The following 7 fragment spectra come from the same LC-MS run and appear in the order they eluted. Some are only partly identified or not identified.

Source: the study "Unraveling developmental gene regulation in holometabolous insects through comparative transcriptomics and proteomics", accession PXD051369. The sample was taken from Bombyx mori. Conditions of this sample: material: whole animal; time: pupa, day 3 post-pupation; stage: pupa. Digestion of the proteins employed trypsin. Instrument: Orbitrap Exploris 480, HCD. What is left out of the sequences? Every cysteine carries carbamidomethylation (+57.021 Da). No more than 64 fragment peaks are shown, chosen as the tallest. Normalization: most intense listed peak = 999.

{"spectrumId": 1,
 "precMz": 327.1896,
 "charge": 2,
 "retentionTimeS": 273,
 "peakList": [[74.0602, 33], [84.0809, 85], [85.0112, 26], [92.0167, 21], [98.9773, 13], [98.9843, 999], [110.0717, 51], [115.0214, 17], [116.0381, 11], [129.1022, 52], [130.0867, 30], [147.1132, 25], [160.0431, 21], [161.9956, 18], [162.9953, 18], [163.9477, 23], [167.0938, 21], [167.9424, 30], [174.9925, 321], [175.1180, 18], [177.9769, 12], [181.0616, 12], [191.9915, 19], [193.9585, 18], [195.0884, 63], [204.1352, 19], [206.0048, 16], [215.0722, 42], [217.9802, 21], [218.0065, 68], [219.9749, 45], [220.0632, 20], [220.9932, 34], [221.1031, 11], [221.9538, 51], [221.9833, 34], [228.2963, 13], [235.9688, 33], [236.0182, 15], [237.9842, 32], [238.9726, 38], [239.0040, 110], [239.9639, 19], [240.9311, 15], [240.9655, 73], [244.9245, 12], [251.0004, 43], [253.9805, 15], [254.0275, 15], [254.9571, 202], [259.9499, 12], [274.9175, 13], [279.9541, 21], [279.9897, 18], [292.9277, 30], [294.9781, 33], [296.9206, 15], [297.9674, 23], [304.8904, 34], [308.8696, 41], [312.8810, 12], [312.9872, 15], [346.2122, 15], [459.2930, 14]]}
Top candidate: GHIAAGK - weak, 45%
Annotation:
84.0809 → imm. K-NH3
110.0717 → imm. H
129.1022 → y1-H2O
130.0867 → y1-NH3
147.1132 → y1
167.0938 → a2
195.0884 → b2
204.1352 → y2
346.2122 → y4
459.2930 → y5

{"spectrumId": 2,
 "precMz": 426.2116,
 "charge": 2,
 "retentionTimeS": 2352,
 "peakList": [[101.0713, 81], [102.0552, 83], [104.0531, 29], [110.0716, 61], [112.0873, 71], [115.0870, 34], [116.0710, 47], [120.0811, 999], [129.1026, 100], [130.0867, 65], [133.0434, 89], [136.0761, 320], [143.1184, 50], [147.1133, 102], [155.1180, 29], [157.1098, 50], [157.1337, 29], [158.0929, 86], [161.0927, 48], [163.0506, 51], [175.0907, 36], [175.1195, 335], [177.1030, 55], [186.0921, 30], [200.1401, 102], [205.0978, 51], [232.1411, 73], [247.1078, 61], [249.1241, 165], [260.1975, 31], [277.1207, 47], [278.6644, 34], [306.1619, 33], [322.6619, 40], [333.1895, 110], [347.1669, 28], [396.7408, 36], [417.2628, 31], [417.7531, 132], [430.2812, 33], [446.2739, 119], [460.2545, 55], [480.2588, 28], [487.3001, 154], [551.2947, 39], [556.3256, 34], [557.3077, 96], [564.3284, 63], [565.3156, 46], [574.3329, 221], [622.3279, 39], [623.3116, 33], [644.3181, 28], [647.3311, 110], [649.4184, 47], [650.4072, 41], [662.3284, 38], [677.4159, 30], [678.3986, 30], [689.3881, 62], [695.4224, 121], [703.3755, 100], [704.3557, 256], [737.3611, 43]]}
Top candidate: FGCGGVVR - moderate, 80%
Annotation:
112.0873 → imm. R-NH3
120.0811 → imm. F
133.0434 → imm. C(cam)
157.1098 → y1-H2O
158.0929 → y1-NH3
175.1195 → y1
177.1030 → a2
205.0978 → b2
430.2812 → y4
487.3001 → y5
647.3311 → y6
704.3557 → y7
Apparently also in the isolation window: FEQLSAR [z=2] - b2 277.1207, y3 333.1895, y4 446.2739, y5 574.3329, y6 703.3755

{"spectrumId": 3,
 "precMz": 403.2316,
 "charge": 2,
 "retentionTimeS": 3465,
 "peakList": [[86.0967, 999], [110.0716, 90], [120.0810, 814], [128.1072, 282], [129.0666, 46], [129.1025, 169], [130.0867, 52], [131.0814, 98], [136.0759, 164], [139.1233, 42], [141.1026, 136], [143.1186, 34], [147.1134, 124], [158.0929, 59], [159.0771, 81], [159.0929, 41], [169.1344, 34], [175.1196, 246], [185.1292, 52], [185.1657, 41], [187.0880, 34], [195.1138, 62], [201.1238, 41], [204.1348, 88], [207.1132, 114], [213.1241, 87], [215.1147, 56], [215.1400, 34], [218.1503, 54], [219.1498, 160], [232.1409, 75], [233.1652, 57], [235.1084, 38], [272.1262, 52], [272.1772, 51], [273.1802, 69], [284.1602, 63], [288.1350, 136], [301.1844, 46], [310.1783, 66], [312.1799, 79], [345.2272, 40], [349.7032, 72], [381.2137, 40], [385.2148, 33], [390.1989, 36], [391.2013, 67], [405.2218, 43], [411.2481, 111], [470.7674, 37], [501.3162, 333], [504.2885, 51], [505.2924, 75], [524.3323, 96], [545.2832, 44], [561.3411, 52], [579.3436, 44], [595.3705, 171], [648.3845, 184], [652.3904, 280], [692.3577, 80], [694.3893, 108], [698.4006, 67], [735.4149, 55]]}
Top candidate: unknown

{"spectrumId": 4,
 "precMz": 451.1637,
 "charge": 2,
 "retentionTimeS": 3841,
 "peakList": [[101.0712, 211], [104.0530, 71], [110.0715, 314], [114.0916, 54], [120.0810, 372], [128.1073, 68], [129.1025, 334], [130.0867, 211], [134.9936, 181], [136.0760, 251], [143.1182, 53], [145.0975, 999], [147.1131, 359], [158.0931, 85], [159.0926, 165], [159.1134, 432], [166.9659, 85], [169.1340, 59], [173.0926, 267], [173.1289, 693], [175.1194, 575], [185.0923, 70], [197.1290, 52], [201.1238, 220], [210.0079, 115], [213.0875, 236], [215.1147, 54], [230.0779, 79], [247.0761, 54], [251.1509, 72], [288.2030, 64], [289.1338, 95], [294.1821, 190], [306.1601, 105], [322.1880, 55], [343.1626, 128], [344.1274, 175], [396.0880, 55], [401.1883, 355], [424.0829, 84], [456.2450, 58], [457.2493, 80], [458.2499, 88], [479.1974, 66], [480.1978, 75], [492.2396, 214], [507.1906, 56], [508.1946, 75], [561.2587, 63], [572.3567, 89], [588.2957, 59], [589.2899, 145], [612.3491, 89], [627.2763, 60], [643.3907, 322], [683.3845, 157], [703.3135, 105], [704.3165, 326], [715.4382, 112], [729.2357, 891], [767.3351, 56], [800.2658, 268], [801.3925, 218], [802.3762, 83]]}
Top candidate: unknown

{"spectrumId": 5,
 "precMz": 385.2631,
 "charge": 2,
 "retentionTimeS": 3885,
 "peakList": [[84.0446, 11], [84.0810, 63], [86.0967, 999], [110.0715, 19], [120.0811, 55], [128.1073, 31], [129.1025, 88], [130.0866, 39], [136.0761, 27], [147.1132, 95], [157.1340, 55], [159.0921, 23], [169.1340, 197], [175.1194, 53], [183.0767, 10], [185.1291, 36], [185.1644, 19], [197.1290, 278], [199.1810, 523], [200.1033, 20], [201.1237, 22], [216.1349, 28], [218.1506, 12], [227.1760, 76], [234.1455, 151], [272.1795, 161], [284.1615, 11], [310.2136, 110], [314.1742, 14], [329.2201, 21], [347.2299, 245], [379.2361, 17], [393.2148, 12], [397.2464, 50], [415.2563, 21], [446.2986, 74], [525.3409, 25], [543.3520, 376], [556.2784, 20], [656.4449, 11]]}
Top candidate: IIPVLSK - very strong, 98%
Chemical formula: C37H68N8O9
Theoretical neutral mass: 768.5109 Da
Precursor error: +0.9 ppm
Taxon: Bombyx mori
Annotation:
84.0810 → imm. K-NH3
86.0967 → imm. L/I
129.1025 → y1-H2O
130.0866 → y1-NH3
147.1132 → y1
169.1340 → int. PV-CO
197.1290 → int. PV
199.1810 → a2
201.1237 → int. LS
216.1349 → y2-H2O
227.1760 → b2
234.1455 → y2
272.1795 → y5++
310.2136 → int. IPV
329.2201 → y3-H2O
347.2299 → y3
397.2464 → int. PVLS
446.2986 → y4
525.3409 → y5-H2O
543.3520 → y5

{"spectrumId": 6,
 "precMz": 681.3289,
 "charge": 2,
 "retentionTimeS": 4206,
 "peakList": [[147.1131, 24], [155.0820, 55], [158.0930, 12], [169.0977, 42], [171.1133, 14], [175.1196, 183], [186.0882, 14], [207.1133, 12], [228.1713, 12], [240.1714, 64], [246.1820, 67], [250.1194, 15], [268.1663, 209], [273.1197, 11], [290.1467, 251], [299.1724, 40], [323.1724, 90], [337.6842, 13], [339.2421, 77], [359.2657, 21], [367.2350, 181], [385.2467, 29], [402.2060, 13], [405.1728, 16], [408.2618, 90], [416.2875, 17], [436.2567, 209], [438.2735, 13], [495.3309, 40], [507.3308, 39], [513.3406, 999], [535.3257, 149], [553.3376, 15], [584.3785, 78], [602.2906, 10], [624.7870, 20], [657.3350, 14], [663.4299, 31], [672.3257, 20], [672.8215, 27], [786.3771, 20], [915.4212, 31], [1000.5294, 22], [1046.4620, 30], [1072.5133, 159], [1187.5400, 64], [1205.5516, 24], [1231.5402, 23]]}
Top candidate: IVACDGKNVDDR - moderate, 80%
Annotation:
158.0930 → y1-NH3
175.1196 → y1
273.1197 → y2-NH3
290.1467 → y2
402.2060 → y7++
405.1728 → y3
624.7870 → y11++
672.3257 → precursor-H2O++
672.8215 → precursor-NH3++
786.3771 → y7-NH3
1072.5133 → b10
1187.5400 → b11
1231.5402 → y11-NH3

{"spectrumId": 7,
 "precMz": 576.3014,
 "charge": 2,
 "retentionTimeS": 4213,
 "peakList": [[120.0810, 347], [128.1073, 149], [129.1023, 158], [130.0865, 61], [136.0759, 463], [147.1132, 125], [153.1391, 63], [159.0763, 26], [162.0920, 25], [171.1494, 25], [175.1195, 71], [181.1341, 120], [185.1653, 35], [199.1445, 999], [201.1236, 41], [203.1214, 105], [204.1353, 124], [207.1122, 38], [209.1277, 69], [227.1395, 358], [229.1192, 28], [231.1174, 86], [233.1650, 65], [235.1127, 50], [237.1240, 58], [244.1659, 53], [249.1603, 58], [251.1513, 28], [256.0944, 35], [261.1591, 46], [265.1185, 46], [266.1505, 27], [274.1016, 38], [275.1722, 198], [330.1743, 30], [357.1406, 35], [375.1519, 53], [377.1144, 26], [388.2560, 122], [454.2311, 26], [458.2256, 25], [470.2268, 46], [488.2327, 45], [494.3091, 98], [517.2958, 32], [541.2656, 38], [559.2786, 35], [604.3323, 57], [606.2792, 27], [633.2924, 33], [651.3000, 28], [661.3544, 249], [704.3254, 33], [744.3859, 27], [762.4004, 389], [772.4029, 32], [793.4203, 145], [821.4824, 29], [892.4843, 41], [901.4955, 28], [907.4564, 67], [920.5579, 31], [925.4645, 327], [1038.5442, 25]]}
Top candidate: no peptide assigned